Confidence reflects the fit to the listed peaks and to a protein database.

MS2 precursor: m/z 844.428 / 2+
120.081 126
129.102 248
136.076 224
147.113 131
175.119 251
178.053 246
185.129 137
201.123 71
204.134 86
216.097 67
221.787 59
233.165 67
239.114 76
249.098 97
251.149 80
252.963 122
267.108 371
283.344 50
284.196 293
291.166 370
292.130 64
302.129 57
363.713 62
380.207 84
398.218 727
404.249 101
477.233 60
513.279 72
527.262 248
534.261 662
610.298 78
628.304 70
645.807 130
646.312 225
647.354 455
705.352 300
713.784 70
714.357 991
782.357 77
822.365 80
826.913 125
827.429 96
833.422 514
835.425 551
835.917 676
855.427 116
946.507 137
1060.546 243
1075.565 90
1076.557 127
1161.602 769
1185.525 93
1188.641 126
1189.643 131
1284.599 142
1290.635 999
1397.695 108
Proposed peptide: FLHETNLWIGSGGTR
Conf.: 0.99
Mods: none | Monoisotopic mass: 1686.8478 Da | Share of listed intensity explained: 69% | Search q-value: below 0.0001 | From protein: JmjC domain-containing protein (NEMVEDRAFT_v1g248390, A7T0R8) | Location: 127-141 | Taxon: Nematostella vectensis | Observed mass: 1686.841 Da
Fragment ions: 175.119 y(1); 477.233 y(5); 534.261 y(6); 647.354 y(7); 833.422 y(8); 946.507 y(9); 1060.546 y(10); 1161.602 y(11); 1290.635 y(12); 714.357 y(13)++; 398.218 b(3); 527.262 b(4); 628.304 b(5); 855.427 b(7); 705.352 y(13)-H2O++; 380.207 b(3)-H2O; 610.298 b(5)-H2O; 233.165 a(2); 835.425 p-H2O++; 835.917 p-NH3++; 216.097 internal TN; 239.114 internal HE-CO; 249.098 internal HE-H2O; 251.149 internal LH; 267.108 internal HE; 120.081 F immonium

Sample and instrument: Species sampled: Nematostella vectensis. Enzymatic digestion was performed using trypsin. The measurements used Q Exactive as the mass spectrometer and HCD for fragmentation.